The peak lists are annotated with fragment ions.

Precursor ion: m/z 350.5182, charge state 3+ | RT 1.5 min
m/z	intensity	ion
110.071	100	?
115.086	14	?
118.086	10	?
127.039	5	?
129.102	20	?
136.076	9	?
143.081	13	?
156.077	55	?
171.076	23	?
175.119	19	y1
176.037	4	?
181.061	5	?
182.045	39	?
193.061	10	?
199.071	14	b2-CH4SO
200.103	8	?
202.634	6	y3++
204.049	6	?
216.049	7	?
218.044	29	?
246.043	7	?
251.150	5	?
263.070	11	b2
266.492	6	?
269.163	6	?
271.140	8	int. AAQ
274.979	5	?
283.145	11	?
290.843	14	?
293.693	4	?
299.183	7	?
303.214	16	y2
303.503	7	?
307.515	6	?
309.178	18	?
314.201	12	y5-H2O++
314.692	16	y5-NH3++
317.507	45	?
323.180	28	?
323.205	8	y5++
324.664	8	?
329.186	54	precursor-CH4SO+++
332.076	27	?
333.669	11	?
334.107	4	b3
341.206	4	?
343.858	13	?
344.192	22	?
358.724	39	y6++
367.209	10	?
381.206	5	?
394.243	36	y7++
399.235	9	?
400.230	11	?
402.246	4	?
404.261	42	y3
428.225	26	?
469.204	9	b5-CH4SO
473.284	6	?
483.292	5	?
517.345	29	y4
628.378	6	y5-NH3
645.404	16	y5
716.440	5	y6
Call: DM(+15.99)AAQITKR - 99%
Modified residues: oxidation on M2; Molecular formula: C42H76N14O15S; Calculated monoisotopic mass: 1048.5335 Da; Precursor mass error: -0.7 ppm; Matched intensity: 34%; Order not shown by the fragments: D1-M2

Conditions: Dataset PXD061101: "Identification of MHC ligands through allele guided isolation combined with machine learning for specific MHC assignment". Sample from Homo sapiens. Sample details: strain: LP-1; material: cell line MHC class I immunopeptides; extract: 20% acetonitrile C18 elution. Peptides analyzed as is, no protease digest. Fragmentation: HCD; instrument: Q Exactive.